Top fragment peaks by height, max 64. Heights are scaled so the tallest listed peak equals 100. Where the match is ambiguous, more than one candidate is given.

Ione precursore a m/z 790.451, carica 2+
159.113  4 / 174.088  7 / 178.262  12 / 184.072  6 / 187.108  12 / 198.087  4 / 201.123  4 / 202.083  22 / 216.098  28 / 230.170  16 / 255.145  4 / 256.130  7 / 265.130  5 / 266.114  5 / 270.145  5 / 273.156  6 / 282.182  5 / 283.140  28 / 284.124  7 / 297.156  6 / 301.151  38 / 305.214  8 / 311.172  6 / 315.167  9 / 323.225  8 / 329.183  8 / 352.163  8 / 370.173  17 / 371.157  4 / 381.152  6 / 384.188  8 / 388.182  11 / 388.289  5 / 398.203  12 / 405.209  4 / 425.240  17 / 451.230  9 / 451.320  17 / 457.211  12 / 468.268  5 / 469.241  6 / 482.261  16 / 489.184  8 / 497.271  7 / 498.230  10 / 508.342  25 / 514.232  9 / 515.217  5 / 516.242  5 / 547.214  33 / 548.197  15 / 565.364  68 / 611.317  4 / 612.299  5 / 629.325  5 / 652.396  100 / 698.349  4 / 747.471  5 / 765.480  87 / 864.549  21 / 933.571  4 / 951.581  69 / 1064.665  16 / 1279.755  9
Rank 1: NSVSQISVLSGGK[TMTpro], 99%
Molecular formula: C61[13C]7H119N17[15N]2O23
Monoisotopic mass: 1578.8902 Da
Bonds covered: 11 of 12
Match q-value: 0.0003
From protein: Actin-related protein 2/3 complex subunit 1B (Arpc1b, Q9WV32)
Taxon: Mus musculus
Residues whose order the peaks leave open: N1-S2
Labelled peaks: 159.11: int(SV-CO); 174.09: a2+; 184.07: b2-H2O+; 187.11: int(SV); 198.09: int(SQ-H2O); 201.12: int(IS); 202.08: b2+; 216.10: int(SQ); 273.16: a3+; 283.14: b3-H2O+; 284.12: b3-NH3+; 297.16: int(VSQ-H2O); 301.15: b3+; 305.21: whole tag; 311.17: int(SQI-H2O); 315.17: int(VSQ); 329.18: int(SQI); 370.17: b4-H2O+; 371.16: b4-NH3+; 388.18: b4+; 451.32: y1+; 498.23: b5-H2O+; 508.34: y2+; 516.24: b5+; 565.36: y3+; 611.32: b6-H2O+; 612.30: b6-NH3+; 629.33: b6+; 652.40: y4+; 698.35: b7-H2O+; 747.47: y5-H2O+; 765.48: y5+; 864.55: y6+; 933.57: y7-H2O+; 951.58: y7+; 1064.67: y8+; 1279.76: y10+

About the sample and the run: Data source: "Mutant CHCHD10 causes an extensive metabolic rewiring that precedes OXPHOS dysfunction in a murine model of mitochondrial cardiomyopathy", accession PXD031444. Source organism: Mus musculus. Protein digestion was performed with trypsin. The mass spectrometer used was Orbitrap Fusion Lumos, with HCD as the fragmentation method.